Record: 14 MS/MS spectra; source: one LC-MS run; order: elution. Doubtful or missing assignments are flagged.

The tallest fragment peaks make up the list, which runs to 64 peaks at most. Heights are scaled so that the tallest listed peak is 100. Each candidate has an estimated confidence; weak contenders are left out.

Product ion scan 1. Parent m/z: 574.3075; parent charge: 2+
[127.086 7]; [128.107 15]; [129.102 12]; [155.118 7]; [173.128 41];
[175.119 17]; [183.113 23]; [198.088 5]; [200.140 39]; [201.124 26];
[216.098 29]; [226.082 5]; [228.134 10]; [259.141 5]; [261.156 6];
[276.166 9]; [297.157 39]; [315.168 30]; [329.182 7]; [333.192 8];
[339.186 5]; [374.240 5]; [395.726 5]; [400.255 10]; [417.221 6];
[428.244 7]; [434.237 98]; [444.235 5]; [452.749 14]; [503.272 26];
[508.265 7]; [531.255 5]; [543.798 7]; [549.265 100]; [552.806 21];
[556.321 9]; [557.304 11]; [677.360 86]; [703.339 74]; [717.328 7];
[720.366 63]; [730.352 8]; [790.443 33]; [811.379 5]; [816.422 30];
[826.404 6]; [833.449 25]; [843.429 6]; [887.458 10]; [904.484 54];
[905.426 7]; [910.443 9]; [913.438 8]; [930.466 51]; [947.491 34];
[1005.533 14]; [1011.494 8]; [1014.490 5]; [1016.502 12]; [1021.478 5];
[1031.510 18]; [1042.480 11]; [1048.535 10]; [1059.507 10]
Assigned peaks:
y1 175.119
y2 276.166
y4 434.237
y5 549.265
y6 720.366
y7 833.449
y7++ 417.221
y8 947.491
y9 1048.535
b2 201.124
b3 315.168
b4 428.244
y2-NH3 259.141
y5-H2O 531.255
y6-NH3 703.339
y7-NH3 816.422
y8-NH3 930.466
y9-NH3 1031.510
b2-H2O 183.113
b3-H2O 297.157
a2 173.128
a4 400.255
int. TN-H2O 198.088
int. NI-CO 200.140
int. TN 216.098
int. NI 228.134
int. TNI 329.182
Proposed sequence: VTNIK[Carbamyl]DGTTR
Est. probability: 0.90

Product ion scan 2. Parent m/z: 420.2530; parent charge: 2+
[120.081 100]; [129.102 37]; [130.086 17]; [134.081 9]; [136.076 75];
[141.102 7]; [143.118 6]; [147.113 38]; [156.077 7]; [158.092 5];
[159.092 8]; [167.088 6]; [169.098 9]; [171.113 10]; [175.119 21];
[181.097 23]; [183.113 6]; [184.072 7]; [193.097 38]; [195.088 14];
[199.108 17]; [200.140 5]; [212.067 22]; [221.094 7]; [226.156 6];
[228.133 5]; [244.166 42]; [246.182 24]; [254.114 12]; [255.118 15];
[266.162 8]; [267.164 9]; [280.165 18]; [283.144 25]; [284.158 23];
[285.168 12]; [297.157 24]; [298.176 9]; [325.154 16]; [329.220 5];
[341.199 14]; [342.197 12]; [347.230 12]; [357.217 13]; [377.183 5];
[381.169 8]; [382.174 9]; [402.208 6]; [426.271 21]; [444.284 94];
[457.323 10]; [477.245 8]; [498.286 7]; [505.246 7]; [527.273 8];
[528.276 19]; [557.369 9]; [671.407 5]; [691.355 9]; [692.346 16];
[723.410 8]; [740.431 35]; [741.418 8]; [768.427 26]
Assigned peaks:
y1 147.113
y2 246.182
y3 347.230
y4 444.284
y5 557.369
y6 671.407
y7 740.431
b2 169.098
b3 283.144
y1-H2O 129.102
y1-NH3 130.086
y3-H2O 329.220
y4-H2O 426.271
y7-NH3 723.410
a2 141.102
int. PTV-H2O 280.165
int. S[Dehydrated]NL 297.157
int. PTV 298.176
Proposed sequence: VS[Dehydrated]NLPTVK
Est. probability: 0.90

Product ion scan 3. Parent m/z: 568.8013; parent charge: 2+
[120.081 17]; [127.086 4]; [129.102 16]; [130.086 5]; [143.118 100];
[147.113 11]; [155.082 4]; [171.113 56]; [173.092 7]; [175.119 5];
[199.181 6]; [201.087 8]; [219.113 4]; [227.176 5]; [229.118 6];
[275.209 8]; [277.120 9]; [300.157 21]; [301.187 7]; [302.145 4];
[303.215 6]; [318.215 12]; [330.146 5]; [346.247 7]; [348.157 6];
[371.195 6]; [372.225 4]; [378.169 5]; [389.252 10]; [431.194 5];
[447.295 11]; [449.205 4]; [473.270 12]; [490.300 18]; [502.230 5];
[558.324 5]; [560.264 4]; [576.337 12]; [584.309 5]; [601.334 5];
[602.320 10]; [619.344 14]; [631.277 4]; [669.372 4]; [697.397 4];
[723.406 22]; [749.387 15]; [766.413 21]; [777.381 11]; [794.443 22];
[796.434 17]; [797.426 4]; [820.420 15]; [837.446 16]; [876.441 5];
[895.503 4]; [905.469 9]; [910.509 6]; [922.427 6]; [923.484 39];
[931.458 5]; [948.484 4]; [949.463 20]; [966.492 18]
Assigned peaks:
y1 147.113
y2 318.215
y3 389.252
y4 490.300
y5 619.344
y6 766.413
y7 837.446
y8 966.492
b2 171.113
b3 300.157
b4 371.195
y1-H2O 129.102
y1-NH3 130.086
y2-NH3 301.187
y3-NH3 372.225
y4-NH3 473.270
y5-H2O 601.334
y5-NH3 602.320
y6-NH3 749.387
y7-NH3 820.420
y8-H2O 948.484
y8-NH3 949.463
a2 143.118
int. TA-H2O 155.082
int. TA 173.092
int. EA 201.087
int. AF 219.113
int. VE 229.118
int. FE 277.120
int. EAF-H2O 330.146
int. EAF 348.157
int. FET 378.169
int. AFET 449.205
imm F 120.081
Proposed sequence: AVEAFETAK[Carbamyl]K
Est. probability: 0.90

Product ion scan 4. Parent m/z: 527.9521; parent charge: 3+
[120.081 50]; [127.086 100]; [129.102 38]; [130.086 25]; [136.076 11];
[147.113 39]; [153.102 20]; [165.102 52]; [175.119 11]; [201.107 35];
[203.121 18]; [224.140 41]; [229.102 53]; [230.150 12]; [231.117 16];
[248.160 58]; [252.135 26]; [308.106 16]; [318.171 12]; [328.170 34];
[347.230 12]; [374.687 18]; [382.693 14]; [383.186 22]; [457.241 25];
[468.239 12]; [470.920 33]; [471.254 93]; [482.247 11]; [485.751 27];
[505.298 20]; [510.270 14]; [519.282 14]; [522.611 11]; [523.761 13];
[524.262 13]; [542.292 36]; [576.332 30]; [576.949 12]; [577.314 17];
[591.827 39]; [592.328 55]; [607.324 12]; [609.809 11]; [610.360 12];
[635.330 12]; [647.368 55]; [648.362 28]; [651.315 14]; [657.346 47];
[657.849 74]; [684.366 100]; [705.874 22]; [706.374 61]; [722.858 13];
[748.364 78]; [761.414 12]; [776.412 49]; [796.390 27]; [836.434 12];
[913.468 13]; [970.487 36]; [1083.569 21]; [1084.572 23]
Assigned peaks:
y1 147.113
y2 248.160
y3 347.230
y5 505.298
y6 576.332
y7 647.368
y8 776.412
y9 913.468
y9++ 457.241
y10 970.487
y10++ 485.751
y11 1083.569
y11++ 542.292
y12++ 591.827
y13++ 657.346
y14++ 705.874
y14+++ 470.920
b8++ 468.239
y1-H2O 129.102
y1-NH3 130.086
y2-H2O 230.150
b2-NH3 252.135
b4-NH3 482.247
b12-NH3++ 609.809
int. PMV 328.170
int. PMVLGH 635.330
y12++ 13C 592.328
y13++ 13C 657.849
y11 13C 1084.572
Proposed sequence: K[Carbamyl]PMVLGHEAAGTVTK
Est. probability: 0.90

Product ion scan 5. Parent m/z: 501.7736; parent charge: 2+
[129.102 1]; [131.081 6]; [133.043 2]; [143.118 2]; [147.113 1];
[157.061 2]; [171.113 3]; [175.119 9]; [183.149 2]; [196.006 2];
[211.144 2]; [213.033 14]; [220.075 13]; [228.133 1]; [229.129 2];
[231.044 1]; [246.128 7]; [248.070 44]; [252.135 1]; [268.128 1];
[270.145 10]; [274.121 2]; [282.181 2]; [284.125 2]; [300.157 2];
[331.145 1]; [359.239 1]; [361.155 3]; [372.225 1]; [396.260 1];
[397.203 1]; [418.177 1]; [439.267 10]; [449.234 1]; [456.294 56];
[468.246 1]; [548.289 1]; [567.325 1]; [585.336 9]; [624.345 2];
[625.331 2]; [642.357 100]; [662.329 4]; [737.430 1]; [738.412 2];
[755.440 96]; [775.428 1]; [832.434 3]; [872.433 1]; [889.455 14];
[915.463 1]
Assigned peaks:
y1 147.113
y4 548.289
y5 662.329
y7 832.434
y8 889.455
b2 171.113
b3 228.133
y1-H2O 129.102
y8-NH3 872.433
a2 143.118
imm C(cam) 133.043
Proposed sequence: IGGINC[Carbamidomethyl]LQK
Est. probability: 0.85
Lower-ranked matches: another sequence or form (prob. 0.15)

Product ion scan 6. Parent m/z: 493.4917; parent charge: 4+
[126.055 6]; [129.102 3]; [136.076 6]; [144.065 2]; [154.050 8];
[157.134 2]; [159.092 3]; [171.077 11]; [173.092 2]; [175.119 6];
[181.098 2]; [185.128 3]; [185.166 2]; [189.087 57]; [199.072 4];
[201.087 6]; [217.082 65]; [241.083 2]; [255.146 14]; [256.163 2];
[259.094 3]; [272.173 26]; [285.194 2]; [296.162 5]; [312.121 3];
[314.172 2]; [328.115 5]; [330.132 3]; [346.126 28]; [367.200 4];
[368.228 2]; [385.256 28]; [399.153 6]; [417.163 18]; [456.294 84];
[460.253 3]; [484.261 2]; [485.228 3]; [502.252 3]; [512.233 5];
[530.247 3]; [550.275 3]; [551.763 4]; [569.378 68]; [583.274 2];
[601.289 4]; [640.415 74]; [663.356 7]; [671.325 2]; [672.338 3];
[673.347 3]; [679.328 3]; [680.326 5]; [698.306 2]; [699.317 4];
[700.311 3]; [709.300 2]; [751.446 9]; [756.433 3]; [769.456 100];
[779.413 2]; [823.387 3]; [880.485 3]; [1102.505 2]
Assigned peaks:
y5 779.413
y7 1102.505
y8++ 601.289
y1-H2O 129.102
a2 185.166
imm Y 136.076
Proposed sequence: LVNADGEAVYC[Carbamidomethyl]K[Carbamidomethyl]FHYK
Est. probability: 0.25
Lower-ranked matches: LVNADGEAVYC[Carbamidomethyl]KFHYK[Carbamidomethyl] (prob. 0.05); another sequence or form (prob. 0.70)
The fragments leave the site open.

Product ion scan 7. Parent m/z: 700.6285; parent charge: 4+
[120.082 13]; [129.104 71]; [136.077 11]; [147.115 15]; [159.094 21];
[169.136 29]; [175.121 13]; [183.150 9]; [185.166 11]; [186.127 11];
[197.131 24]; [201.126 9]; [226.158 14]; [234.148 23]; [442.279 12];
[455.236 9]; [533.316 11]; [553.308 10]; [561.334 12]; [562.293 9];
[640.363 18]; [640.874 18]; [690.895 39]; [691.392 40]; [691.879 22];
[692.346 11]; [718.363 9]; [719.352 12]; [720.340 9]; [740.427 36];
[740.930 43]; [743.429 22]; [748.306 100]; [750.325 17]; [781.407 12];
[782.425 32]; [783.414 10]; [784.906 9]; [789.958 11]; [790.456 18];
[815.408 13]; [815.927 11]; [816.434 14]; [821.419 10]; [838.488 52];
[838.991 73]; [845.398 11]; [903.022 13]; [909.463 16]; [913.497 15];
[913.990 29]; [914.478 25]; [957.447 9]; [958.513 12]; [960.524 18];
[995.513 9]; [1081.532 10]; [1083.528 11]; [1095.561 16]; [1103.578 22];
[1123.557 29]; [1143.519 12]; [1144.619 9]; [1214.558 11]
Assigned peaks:
y1 175.121
y10++ 561.334
y12++ 640.363
y13++ 690.895
y14++ 740.427
y15++ 789.958
y16++ 838.488
b5 455.236
b8 781.407
b10 995.513
b12 1123.557
b12++ 562.293
a12 1095.561
y13++ 13C 691.392
y14++ 13C 740.930
y15++ 13C 790.456
y16++ 13C 838.991
Proposed sequence: SRGPGPTQVDGAPVVTGTPVGTLERPPR via the M+1 peak
Est. probability: 0.90

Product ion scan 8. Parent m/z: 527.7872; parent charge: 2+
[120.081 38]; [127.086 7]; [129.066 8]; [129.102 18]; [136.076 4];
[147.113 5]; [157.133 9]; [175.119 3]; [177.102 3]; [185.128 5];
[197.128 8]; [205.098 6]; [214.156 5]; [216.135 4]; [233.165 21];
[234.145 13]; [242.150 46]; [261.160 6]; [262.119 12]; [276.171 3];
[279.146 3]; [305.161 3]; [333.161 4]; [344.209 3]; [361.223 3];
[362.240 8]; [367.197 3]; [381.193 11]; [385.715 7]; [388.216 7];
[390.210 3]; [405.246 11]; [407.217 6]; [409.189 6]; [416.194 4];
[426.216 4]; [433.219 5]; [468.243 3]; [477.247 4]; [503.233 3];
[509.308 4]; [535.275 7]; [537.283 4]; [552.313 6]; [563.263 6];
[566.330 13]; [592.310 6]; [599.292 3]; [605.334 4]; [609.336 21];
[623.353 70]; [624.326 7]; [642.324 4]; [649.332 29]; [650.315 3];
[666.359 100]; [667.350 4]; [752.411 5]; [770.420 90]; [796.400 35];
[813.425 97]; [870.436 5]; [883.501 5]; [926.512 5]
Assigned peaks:
y1 147.113
y2 234.145
y3 405.246
y4 552.313
y5 609.336
y6 666.359
y7 813.425
y7++ 407.217
y8 926.512
b2 129.066
b3 242.150
y1-H2O 129.102
y2-H2O 216.135
y3-NH3 388.216
y5-NH3 592.310
y6-NH3 649.332
y7-NH3 796.400
a3 214.156
int. AI-CO 157.133
int. FG-CO 177.102
int. AI 185.128
int. FG 205.098
int. IF-CO 233.165
int. IF 261.160
int. FGG 262.119
int. FGGF 409.189
int. GGFK[Carbamyl] 433.219
imm F 120.081
Proposed sequence: GAIFGGFK[Carbamyl]SK
Est. probability: 0.90

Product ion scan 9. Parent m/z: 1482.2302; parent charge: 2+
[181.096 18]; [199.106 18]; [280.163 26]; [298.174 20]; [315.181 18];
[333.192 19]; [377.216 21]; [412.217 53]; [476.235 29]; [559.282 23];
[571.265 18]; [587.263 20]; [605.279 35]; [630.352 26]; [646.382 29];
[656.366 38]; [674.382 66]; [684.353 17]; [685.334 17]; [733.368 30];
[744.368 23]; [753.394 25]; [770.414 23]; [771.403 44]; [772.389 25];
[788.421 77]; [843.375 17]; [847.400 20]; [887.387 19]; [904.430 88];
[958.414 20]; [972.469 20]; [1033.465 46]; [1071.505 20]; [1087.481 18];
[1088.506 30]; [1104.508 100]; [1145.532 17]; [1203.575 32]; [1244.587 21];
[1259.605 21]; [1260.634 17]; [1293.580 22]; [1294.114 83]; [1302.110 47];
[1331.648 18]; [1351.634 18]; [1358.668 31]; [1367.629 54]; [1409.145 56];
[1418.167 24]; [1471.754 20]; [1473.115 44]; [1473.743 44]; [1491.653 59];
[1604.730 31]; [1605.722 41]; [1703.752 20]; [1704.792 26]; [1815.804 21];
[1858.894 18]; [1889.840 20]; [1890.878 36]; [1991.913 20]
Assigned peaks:
y4 476.235
y5 605.279
y6 733.368
y7 847.400
y8 904.430
y9 1033.465
y10 1104.508
y11 1203.575
y14 1605.722
y15 1704.792
y17 1890.878
y18 1991.913
y20++ 1088.506
y21++ 1145.532
y24++ 1294.114
y25++ 1367.629
y26++ 1418.167
b3 377.216
b6 674.382
b7 788.421
b12 1259.605
b14 1471.754
b23++ 1244.587
b24++ 1302.110
b25++ 1351.634
b26++ 1409.145
y5-H2O 587.263
y8-NH3 887.387
y10-NH3 1087.481
y16-H2O 1815.804
y25-H2O++ 1358.668
b6-H2O 656.366
b7-H2O 770.414
b7-NH3 771.403
b24-NH3++ 1293.580
int. PT-H2O 181.096
int. PT 199.106
int. PTV-H2O 280.163
int. PTV 298.174
int. PTVN 412.217
int. PSTGEV 571.265
Proposed sequence: KTFPTVNPSTGEVIC[Carbamidomethyl]Q[Deamidated]VAEGNKEDVDK
Est. probability: 0.90

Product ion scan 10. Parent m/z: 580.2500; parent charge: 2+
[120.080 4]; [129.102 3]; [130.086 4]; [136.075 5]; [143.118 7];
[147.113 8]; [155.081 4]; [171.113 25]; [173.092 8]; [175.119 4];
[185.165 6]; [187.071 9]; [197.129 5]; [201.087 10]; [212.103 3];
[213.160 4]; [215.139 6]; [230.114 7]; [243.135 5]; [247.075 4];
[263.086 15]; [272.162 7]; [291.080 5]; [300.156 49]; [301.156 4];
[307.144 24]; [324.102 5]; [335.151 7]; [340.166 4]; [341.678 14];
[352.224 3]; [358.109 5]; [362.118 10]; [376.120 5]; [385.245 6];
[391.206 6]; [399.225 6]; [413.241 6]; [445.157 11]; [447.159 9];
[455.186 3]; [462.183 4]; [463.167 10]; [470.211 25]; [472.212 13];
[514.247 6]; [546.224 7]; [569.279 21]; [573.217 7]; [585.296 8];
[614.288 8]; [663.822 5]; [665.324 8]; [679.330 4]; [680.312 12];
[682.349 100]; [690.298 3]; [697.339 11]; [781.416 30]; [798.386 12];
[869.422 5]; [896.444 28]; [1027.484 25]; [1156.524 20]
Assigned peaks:
y1 147.113
y2 307.144
y3 470.211
y4 569.279
y5 697.339
y6 798.386
y7 869.422
b2 291.080
b3 362.118
b4 463.167
b6 690.298
y1-H2O 129.102
y1-NH3 130.086
y5-NH3 680.312
b4-H2O 445.157
b5-H2O 573.217
a2 263.086
imm F 120.080
imm Y 136.075
Proposed sequence: C[Pyro-carbamidomethyl]FATQVYC[Carbamidomethyl]K
Est. probability: 0.75
Lower-ranked matches: another sequence or form (prob. 0.25)

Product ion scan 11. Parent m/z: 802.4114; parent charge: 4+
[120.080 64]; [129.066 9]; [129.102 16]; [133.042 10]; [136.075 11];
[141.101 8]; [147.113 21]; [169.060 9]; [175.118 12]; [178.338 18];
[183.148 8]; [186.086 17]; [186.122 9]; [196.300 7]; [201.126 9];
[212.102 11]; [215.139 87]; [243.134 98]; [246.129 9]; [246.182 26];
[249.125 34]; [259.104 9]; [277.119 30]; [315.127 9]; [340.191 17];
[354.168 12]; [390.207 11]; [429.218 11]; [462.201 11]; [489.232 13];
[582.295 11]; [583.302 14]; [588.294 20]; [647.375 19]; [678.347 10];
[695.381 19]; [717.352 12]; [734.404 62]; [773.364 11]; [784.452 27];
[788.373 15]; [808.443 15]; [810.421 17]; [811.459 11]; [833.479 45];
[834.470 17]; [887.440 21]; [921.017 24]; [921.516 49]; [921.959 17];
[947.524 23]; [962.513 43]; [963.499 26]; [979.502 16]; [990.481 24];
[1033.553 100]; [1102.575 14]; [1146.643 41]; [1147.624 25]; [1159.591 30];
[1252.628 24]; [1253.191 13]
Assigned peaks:
y1 147.113
y2 246.182
y5 647.375
y6 734.404
y7 833.479
y8 962.513
y9 1033.553
y10 1146.643
y16++ 921.017
b2 243.134
b3 390.207
y1-H2O 129.102
a2 215.139
int. GQ 186.086
int. PN 212.102
int. EF-CO 249.125
int. EF 277.119
int. FEGQ 462.201
int. STK[Carbamidomethyl]D 489.232
int. PNKQNL 695.381
imm F 120.080
y16++ 13C 921.516
Proposed sequence: IEFEGQSVDFVDPNKQNLIAEVSTK[Carbamidomethyl]DVK
Est. probability: 0.40
Lower-ranked matches: another sequence or form (prob. 0.60)

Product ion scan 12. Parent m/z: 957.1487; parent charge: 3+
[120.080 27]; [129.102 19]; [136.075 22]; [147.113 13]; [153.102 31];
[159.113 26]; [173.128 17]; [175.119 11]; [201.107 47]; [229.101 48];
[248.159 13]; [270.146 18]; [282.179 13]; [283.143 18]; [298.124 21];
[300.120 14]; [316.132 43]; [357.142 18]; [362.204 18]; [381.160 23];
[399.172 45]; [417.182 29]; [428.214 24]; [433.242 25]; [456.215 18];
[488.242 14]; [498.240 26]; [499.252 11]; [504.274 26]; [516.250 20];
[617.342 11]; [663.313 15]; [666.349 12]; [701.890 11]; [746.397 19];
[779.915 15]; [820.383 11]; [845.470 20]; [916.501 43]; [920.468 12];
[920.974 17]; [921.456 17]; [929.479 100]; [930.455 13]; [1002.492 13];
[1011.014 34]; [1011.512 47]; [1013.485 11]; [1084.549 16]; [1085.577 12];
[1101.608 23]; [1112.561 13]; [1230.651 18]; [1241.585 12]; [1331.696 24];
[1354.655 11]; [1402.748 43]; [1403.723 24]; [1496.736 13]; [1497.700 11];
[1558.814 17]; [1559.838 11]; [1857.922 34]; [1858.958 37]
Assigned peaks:
y1 147.113
y2 248.159
y3 362.204
y4 433.242
y5 504.274
y7 746.397
y8 845.470
y9 916.501
y10 1101.608
y11 1230.651
y12 1331.696
y12++ 666.349
y13 1402.748
y13++ 701.890
y15 1558.814
y15++ 779.915
y18 1857.922
y18++ 929.479
y19++ 1011.014
y20++ 1084.549
y1-H2O 129.102
y18-H2O++ 920.468
y18-NH3++ 920.974
y19-NH3++ 1002.492
a2 159.113
int. PM 229.101
int. PMS 316.132
int. PMSTVF 663.313
imm F 120.080
imm Y 136.075
y19++ 13C 1011.512
Proposed sequence: SVPMSTVFYPSDGVATEK[Carbamidomethyl]AVELAANTK
Est. probability: 0.90

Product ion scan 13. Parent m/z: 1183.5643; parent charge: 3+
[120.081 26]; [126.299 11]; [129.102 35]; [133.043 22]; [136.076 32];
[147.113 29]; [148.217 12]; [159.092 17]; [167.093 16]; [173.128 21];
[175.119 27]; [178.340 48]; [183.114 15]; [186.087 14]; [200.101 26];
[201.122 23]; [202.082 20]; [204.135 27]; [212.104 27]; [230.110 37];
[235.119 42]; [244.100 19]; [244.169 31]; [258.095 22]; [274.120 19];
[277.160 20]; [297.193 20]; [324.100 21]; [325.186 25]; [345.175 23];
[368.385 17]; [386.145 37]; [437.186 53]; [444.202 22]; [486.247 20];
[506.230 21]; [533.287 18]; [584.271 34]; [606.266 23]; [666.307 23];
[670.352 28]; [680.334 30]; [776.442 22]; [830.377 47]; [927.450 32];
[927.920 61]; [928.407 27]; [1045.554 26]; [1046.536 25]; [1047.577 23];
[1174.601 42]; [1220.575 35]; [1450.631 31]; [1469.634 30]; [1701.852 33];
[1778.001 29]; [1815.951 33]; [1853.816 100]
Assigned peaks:
y1 147.113
y2 204.135
y5 533.287
y6 670.352
y7 830.377
y10 1220.575
y15 1853.816
b3 230.110
y1-H2O 129.102
b3-H2O 212.104
b4-H2O 325.186
int. PC[Carbamidomethyl]Q 386.145
int. LC[Carbamidomethyl]Y 437.186
imm F 120.081
imm C(cam) 133.043
imm Y 136.076
Proposed sequence: AASLC[Carbamidomethyl]YLLSNEGTISLPC[Carbamidomethyl]QTFYQVC[Carbamidomethyl]HETVGK via the M+2 peak
Est. probability: 0.90

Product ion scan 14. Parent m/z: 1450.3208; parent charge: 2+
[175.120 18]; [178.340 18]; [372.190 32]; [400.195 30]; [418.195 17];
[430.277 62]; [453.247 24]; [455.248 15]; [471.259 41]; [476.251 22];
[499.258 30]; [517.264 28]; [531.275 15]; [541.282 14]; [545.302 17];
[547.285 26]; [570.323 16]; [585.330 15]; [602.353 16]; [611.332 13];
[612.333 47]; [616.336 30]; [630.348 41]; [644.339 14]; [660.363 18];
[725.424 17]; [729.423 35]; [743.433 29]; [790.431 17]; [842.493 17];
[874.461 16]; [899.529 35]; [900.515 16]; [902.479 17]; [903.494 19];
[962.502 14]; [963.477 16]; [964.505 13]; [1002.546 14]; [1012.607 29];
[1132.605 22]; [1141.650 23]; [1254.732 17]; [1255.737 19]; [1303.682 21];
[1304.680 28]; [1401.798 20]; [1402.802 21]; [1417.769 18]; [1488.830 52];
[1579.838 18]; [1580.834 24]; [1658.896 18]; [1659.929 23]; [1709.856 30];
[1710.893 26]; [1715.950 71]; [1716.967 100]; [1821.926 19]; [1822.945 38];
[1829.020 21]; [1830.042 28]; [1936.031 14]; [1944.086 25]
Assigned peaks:
y1 175.120
y4 430.277
y5 545.302
y6 616.336
y7 729.423
y9 899.529
y10 1012.607
y11 1141.650
y12 1254.732
y13 1401.798
y14 1488.830
y17 1715.950
y18 1829.020
b5 418.195
b6 517.264
b7 630.348
b8 743.433
b9 842.493
b6-H2O 499.258
b7-H2O 612.333
b8-H2O 725.424
y12 13C 1255.737
y13 13C 1402.802
y17 13C 1716.967
Proposed sequence: SGSSVVLIVNNLGGLSFLELGIIADAAIR via the M+1 peak
Est. probability: 0.95

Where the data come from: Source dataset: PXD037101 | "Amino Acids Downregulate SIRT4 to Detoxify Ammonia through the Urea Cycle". The sample was prepared from Mus musculus. The study asks how amino acids regulate ammonia removal and shows that SIRT4 removes lysine carbamylation from ornithine transcarbamylase (OTC K307) to inactivate it. These two runs are carbamyl-lysine-enriched peptide analyses of mouse liver, used to screen for carbamylated proteins. Experimental condition: material: liver; extract: carbamyl-lysine peptide immunoenrichment. Digestion enzyme: trypsin. MS instrument: Orbitrap Fusion Lumos | fragmentation: HCD.